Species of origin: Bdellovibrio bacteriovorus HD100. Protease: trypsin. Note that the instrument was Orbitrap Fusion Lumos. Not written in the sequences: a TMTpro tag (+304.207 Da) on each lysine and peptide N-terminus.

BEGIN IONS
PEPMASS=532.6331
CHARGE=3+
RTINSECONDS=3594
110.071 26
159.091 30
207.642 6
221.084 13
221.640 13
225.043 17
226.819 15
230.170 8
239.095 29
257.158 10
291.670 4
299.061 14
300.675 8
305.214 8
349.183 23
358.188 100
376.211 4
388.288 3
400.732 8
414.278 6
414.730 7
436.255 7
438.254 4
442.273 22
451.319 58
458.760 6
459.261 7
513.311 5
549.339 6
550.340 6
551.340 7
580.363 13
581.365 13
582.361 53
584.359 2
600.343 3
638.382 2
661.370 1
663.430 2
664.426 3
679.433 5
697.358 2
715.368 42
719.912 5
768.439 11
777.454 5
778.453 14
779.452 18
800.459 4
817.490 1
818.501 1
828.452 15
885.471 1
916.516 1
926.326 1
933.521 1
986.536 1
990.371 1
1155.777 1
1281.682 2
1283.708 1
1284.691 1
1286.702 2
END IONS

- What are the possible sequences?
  {"HASDLWMK": "99%"}

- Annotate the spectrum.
  358.188 -> b4++, 451.319 -> y1, 582.361 -> y2, 715.368 -> b4, 159.091 -> immonium W, 110.071 -> immonium H, 349.183 -> b4-H2O++, 442.273 -> b1, 828.452 -> b5, 221.640 -> b1++, 768.439 -> y3, 257.158 -> b2++, 305.214 -> tag ion, 300.675 -> b3++, 414.730 -> b5++, 414.278 -> a1, 513.311 -> b2, 291.670 -> b3-H2O++, 800.459 -> a5, 376.211 -> y3-NH3++, 600.343 -> b3, 697.358 -> b4-H2O

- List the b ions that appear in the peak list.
  b1, b2, b3, b4 and b5.